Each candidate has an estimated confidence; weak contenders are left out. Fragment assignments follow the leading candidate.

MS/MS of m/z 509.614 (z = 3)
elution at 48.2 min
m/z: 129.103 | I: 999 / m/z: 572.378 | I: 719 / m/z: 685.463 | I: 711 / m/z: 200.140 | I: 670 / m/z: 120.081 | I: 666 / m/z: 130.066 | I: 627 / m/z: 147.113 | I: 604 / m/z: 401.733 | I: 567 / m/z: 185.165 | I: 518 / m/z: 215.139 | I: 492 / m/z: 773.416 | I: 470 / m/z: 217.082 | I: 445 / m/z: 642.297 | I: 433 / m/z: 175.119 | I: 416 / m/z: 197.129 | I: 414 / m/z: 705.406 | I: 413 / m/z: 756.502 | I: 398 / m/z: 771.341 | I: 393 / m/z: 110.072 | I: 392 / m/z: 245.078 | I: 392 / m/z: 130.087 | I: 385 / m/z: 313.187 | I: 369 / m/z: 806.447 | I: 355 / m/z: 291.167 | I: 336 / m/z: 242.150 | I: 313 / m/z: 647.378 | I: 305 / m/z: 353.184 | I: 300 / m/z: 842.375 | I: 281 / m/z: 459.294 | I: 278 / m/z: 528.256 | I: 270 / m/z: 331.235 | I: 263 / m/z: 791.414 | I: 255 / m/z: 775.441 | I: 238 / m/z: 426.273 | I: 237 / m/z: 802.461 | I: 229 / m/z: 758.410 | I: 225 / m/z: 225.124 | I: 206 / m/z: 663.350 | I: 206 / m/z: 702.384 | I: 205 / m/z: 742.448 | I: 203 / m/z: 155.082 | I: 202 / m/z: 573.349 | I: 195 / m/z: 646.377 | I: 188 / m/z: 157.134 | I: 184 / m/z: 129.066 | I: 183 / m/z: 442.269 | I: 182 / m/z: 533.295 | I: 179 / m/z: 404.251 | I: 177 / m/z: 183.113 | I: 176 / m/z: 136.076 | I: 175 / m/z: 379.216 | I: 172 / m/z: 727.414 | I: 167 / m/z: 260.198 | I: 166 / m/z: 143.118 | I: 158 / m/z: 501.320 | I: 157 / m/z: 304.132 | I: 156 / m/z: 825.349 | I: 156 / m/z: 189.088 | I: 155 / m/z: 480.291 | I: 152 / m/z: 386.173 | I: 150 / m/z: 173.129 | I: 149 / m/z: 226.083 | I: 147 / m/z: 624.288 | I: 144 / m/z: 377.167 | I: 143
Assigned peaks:
* 129.103 = y1-H2O
* 130.087 = y1-NH3
* 147.113 = y1
* 260.198 = y2
* 313.187 = internal LQA
* 331.235 = y3
* 377.167 = b6-H2O^2
* 386.173 = b6^2
* 426.273 = internal ALLQ
* 442.269 = y4-NH3
* 459.294 = y4
* 528.256 = b4
* 572.378 = y5
* 624.288 = b5-H2O
* 642.297 = b5
* 685.463 = y6
* 756.502 = y7
* 771.341 = b6
* 825.349 = b7-NH3
* 842.375 = b7
Peptide: ERNQNEALLQAIK, high
Theoretical neutral mass: 1525.8213 Da
Intensity explained: 36%
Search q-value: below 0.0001
Species: Homo sapiens
Neutral mass: 1525.820 Da
Residues whose order the peaks leave open: E1-Q4
Probably mixed in: EIQLEISGK, charge 2, m/z 508.79; its peaks: y3 291.167, y4 404.251, y5 533.295, y6 646.377

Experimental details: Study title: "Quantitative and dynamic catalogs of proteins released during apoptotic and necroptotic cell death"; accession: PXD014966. The sample was sourced from Homo sapiens. The sample: treatment: vehicle (DMSO); time: 7 h; method: label-free. Proteolysis: trypsin. The method of fragmentation was HCD.